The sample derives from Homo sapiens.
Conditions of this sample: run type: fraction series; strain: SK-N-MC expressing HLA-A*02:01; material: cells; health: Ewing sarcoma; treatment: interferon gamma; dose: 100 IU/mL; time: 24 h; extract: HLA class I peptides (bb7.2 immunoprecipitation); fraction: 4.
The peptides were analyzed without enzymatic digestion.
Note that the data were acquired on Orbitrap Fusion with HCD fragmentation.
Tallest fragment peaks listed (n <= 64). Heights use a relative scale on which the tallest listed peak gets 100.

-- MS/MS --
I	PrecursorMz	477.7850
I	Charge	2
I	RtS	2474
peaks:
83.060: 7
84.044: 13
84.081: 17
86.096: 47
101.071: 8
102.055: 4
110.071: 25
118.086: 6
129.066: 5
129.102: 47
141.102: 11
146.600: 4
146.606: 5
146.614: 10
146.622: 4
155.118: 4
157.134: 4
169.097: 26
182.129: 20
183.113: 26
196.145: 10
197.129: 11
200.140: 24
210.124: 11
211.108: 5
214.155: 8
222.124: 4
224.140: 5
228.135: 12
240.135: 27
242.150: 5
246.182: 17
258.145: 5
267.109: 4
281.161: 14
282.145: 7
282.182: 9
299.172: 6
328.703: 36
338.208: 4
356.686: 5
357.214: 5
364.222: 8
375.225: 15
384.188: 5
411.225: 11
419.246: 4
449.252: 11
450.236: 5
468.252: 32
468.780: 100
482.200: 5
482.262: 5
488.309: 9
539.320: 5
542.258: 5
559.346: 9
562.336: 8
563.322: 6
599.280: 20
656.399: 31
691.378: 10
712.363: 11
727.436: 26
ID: QVAPAIEKV
Assignment confidence: secure
PTMs: none
Chemical formula: C43H75N11O13
Monoisotopic mass: 953.5546 Da
Share of listed intensity explained: 65%
Source protein: Microtubule cross-linking factor 1 (MTCL1, Q9Y4B5)
Taxon: Homo sapiens
Observed mass: 953.555 Da
Order not shown by the fragments: Q1-V2
Peak assignments: y1 = 118.086, y2 = 246.182, y3 = 375.225, y4 = 488.309, y5 = 559.346, y6 = 656.399, y6++ = 328.703, y7 = 727.436, y7++ = 364.222, b2 = 228.135, b3 = 299.172, b8++ = 419.246, y3-H2O = 357.214, b2-H2O = 210.124, b2-NH3 = 211.108, b3-H2O = 281.161, b3-NH3 = 282.145, b5-H2O = 449.252, b5-NH3 = 450.236, b6-H2O = 562.336, b6-NH3 = 563.322, b7-H2O = 691.378, a1 = 101.071, a2 = 200.140, precursor-H2O++ = 468.780, AP-CO internal = 141.102, AP internal = 169.097, APA internal = 240.135, EK internal = 258.145, PAI internal = 282.182, PAIE internal = 411.225, PAIEK internal = 539.320, Imm-E-H2O = 84.044, Imm-K-NH3 = 84.081, Imm-L/I = 86.096, Imm-E = 102.055
Further peaks fit a co-eluting peptide: QLLGSAHEV, charge 2, m/z 477.26; its peaks: b2 = 242.150, y3 = 384.188, y5 = 542.258, y6 = 599.280, y7 = 712.363